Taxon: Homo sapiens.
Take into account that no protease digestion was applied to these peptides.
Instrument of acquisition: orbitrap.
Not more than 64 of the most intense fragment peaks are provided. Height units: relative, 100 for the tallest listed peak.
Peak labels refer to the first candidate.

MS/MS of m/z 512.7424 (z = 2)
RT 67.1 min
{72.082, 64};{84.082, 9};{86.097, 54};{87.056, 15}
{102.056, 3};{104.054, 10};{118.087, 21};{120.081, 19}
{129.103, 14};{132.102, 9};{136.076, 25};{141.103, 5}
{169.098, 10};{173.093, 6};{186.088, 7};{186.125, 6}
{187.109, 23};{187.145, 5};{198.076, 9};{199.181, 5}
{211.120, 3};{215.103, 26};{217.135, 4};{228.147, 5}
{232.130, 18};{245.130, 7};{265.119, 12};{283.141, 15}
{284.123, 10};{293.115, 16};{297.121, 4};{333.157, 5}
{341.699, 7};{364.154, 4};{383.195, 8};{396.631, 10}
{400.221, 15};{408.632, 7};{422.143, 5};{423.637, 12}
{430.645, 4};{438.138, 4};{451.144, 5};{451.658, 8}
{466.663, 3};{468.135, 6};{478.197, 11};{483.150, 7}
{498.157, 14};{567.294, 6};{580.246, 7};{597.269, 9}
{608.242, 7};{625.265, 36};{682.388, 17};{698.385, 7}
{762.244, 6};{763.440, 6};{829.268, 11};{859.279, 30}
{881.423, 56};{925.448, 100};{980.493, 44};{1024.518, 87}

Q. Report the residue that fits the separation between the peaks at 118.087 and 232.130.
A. The gap equals 114.043 and corresponds to asparagine (N), which has a residue mass of 114.043.

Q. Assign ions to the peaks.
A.
V immonium	72.082
N immonium	87.056
E immonium	102.056
y1	118.087
F immonium	120.081
Y immonium	136.076
y2-NH3	215.103
y2	232.130
a2	265.119
internal PAN	283.141
b2	293.115
internal ANF	333.157
b3	364.154
y4-NH3	383.195
y4	400.221
b4	478.197
a5	597.269
b5-NH3	608.242
b5	625.265

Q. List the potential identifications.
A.
1. YEANFPANV (99%)

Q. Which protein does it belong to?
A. Probable ATP-dependent RNA helicase DDX5 (DDX5, P17844), residues 97 to 105.

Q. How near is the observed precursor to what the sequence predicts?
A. Expected m/z 512.7404; deviation +4.0 ppm.

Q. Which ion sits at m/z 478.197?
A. The annotation at m/z 478.197 is b4, which stands for the first 4 residues (YEAN), charge 1+.

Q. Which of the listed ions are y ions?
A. y1, y2 and y4.